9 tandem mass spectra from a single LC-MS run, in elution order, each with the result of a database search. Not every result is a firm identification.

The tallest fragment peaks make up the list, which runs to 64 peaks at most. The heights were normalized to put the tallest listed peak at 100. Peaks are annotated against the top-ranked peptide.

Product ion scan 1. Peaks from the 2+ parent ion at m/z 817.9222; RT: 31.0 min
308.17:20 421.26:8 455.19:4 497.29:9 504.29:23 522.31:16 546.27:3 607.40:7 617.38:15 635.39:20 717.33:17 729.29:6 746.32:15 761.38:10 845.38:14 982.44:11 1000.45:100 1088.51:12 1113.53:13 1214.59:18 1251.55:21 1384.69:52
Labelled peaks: 546.27 is y4; 717.33 is y6 +GN; 1000.45 is y9 +PAD; 1113.53 is y10 +I; 1214.59 is y11 +T; 1384.69 is y13 +GL; 761.38 is y14 2+ +H; 308.17 is b3 +IHG; 421.26 is b4 +L; 522.31 is b5 +T; 635.39 is b6 +I; 982.44 is y9-H2O; 504.29 is b5-H2O; 617.38 is b6-H2O; 607.40 is a6; 455.19 is int. PADGN
Matches:
1. IHGLTIPADGNYQVH: 99%
Precursor mass error: +5.3 ppm
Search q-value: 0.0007
Precursor neutral mass: 1633.830 Da
Cleavage: one end was not made by the enzyme

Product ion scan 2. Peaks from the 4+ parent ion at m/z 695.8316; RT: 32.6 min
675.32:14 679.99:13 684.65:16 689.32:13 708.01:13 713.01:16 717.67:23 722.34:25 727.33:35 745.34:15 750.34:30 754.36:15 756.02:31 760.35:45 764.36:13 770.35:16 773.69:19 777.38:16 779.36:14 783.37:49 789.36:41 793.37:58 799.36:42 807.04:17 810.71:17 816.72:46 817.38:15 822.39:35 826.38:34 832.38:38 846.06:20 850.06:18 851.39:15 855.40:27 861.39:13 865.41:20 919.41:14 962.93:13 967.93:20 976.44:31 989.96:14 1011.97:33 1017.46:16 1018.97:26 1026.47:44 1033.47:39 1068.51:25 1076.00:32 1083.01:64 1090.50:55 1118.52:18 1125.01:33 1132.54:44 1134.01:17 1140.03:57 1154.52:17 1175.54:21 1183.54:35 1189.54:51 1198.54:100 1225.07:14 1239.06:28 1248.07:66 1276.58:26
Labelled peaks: nothing assigned
Matches: unidentified
Precursor neutral mass: 2779.297 Da

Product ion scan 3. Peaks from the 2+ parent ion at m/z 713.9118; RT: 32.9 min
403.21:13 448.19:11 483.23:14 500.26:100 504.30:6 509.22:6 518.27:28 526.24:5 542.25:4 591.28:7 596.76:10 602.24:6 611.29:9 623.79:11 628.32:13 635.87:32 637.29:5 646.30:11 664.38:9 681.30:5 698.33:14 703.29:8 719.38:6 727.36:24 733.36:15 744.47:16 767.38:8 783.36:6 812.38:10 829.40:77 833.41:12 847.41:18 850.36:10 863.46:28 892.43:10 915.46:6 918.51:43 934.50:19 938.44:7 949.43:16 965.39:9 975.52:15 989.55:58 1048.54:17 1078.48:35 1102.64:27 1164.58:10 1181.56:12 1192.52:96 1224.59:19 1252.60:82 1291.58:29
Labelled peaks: 744.47 is y7; 918.51 is y8 +C[+71.0371]; 989.55 is y9 +A; 1102.64 is y10 +L; 635.87 is y12 2+ +PA; 664.38 is y13 2+ +G
Matches:
1. VGPALAC[+71.0371]GNTIVLK: 40%
Precursor neutral mass: 1425.809 Da

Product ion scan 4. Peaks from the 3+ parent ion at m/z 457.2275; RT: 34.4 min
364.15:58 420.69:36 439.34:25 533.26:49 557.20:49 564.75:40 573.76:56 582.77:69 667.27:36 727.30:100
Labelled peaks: nothing assigned
Matches: not identified
Precursor neutral mass: 1368.661 Da

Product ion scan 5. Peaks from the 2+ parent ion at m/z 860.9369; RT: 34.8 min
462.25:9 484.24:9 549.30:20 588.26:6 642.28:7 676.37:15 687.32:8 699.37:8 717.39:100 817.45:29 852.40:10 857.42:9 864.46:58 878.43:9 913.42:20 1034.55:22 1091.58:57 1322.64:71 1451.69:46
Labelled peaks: 462.25 is y4; 549.30 is y5 +S; 864.46 is y8 +FPA; 1034.55 is y10 +GI; 1091.58 is y11 +G; 1322.64 is y13 +GC[+71.0371]; 1451.69 is y14 +E; 687.32 is b7; 857.42 is b9 +GI; 699.37 is y7-H2O; 852.40 is parent-NH3 2+; 484.24 is int. PASID
Matches:
1. AVVEGC[+71.0371]GGIFPASIDSK: 40%
Precursor neutral mass: 1719.859 Da

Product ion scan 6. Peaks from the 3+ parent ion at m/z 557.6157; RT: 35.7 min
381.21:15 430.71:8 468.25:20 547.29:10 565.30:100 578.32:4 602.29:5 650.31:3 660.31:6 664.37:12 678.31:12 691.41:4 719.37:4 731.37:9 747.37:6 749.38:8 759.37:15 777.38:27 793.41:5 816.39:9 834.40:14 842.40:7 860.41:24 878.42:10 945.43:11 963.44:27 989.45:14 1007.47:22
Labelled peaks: 468.25 is y4; 565.30 is y5 +P; 664.37 is y6 +V; 793.41 is y7 +E; 678.31 is b6; 777.38 is b7 +V; 878.42 is b8 +T; 1007.47 is b9 +E; 547.29 is y5-H2O; 759.37 is b7-H2O; 860.41 is b8-H2O; 989.45 is b9-H2O; 650.31 is a6; 749.38 is a7
Matches:
1. LSNIPEVTEVPSFSK + an aluminium ion in place of three protons (+23.958 Da) (site open): 90%
Precursor neutral mass: 1669.825 Da

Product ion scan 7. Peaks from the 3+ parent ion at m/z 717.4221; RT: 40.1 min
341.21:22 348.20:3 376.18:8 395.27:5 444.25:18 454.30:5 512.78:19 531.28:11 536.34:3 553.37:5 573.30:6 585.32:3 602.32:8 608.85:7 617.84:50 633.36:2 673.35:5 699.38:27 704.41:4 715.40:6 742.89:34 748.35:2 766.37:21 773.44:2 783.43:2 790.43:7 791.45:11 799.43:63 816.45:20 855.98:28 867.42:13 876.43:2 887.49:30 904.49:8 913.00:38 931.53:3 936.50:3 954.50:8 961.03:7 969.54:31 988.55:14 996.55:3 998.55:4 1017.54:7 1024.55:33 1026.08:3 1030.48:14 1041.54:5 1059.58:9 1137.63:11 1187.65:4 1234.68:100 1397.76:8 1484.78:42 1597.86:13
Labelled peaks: 444.25 is y4; 531.28 is y5 +S; 602.32 is y6 +A; 715.40 is y7 +L; 816.45 is y8 +T; 887.49 is y9 +A; 1024.55 is y10 +H; 512.78 is y10 2+; 1137.63 is y11 +L; 1234.68 is y12 +P; 617.84 is y12 2+; 1397.76 is y13 +Y; 699.38 is y13 2+; 1484.78 is y14 +S; 742.89 is y14 2+; 1597.86 is y15 +L; 799.43 is y15 2+; 855.98 is y16 2+ +L; 913.00 is y17 2+ +N; 969.54 is y18 2+ +L; 1026.08 is y19 2+ +L; 553.37 is b5; 608.85 is y12-H2O 2+; 790.43 is y15-H2O 2+; 904.49 is y17-NH3 2+; 961.03 is y18-NH3 2+; 536.34 is b5-NH3
Matches:
1. VLLNLLSYPLHATLASPEAK: 90%
Precursor mass error: +13.8 ppm
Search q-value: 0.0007
Precursor neutral mass: 2149.244 Da

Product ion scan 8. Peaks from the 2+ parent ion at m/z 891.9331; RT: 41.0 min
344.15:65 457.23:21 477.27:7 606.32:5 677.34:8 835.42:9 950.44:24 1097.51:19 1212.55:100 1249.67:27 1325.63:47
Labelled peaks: 477.27 is y5; 606.32 is y6 +E; 677.34 is y7 +A; 835.42 is y9 +SA; 950.44 is y10 +D; 1097.51 is y11 +F; 1212.55 is y12 +D; 1325.63 is y13 +I; 457.23 is b4
Matches:
1. DLDLIDFDSAAEVSGSK with an M+1 precursor: 99%
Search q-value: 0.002
Precursor neutral mass: 1781.852 Da (M+1 peak)

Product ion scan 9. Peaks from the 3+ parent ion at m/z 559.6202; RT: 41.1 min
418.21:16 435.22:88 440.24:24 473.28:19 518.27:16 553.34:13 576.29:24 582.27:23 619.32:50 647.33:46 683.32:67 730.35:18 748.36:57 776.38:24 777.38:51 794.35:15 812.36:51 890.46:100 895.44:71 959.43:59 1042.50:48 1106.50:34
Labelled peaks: 582.27 is y4; 683.32 is y5 +T; 812.36 is y6 +E; 959.43 is y7 +F; 1106.50 is y8 +F; 418.21 is y3-NH3; 518.27 is y4-CH4SO; 619.32 is y5-CH4SO; 748.36 is y6-CH4SO; 794.35 is y6-H2O; 895.44 is y7-CH4SO; 1042.50 is y8-CH4SO; 730.35 is y12-NH3 2+; 553.34 is b6-H2O
Matches:
1. ISAVSIFFETM[+15.9949]PYR: 40%
Precursor neutral mass: 1675.839 Da

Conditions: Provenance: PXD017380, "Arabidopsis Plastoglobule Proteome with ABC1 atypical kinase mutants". This sample is of Arabidopsis thaliana origin. Sample conditions: strain: Col-0; time: 2.5 weeks growth; medium: soil, 16 hour photoperiod. Protease: trypsin. Analysis was carried out on Q Exactive.